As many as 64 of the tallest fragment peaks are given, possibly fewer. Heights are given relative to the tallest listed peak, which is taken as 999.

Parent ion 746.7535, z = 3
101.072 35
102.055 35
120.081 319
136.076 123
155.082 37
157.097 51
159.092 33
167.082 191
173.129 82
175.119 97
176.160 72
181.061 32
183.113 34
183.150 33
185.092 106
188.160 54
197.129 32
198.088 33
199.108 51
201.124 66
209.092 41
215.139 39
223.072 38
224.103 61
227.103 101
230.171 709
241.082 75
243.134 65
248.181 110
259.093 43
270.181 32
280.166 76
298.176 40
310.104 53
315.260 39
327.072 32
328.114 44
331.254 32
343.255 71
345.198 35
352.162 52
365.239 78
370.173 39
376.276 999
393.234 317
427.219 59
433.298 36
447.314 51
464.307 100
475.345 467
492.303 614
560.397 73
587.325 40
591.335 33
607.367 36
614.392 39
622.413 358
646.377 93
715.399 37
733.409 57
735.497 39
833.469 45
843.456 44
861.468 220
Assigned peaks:
y_1 +K(+229.16): 376.276
y_2 +V: 475.345
y_3 +F: 622.413
y_4 +L: 735.497
b_1 +(+229.16)-Y: 393.234
b_2 +V: 492.303
b_4 +PG: 646.377
b_5 +S: 733.409
b_6 +Q: 861.468
b_5-H2O: 715.399
b_6-H2O: 843.456
a_1: 365.239
a_2: 464.307
a_6: 833.469
int PG: 155.082
int PS-CO: 157.097
int PS-H2O: 167.082
int SI-CO: 173.129
int SI-H2O: 183.113
int PS: 185.092
int VP: 197.129
int SI: 201.124
int IE-CO: 215.139
int EE-H2O: 241.082
int IE: 243.134
int EE: 259.093
int PSI-H2O: 280.166
int PSI: 298.176
int PGSQ: 370.173
int PSIE: 427.219
imm(Q): 101.072
imm(E): 102.055
imm(F): 120.081
imm(Y): 136.076
tag ion: 230.171
Sequences that fit: {"(+229.16)-YVPGSQPSIEESLFVK(+229.16)": "near certain, 99%"}
PTMs: a TMT 6/10/11-plex tag on the N-terminus and a TMT 6/10/11-plex tag on K16
Molecular formula: C98[13C]8H166N20[15N]2O30
Monoisotopic mass: 2237.2349 Da
Intensity explained: 80%
Backbone bonds with an ion: 9 of 15
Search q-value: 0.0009
Neutral mass: 2237.239 Da
Residues whose order the peaks leave open: P3-G4, P7-S12

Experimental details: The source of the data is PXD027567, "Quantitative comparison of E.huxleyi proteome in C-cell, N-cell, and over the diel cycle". The sample is from Emiliania huxleyi. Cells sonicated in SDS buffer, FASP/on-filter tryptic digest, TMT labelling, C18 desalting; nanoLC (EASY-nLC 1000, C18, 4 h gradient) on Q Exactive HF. The digesting enzyme was trypsin. MS2 spectra: HCD, acquired on Q Exactive HF.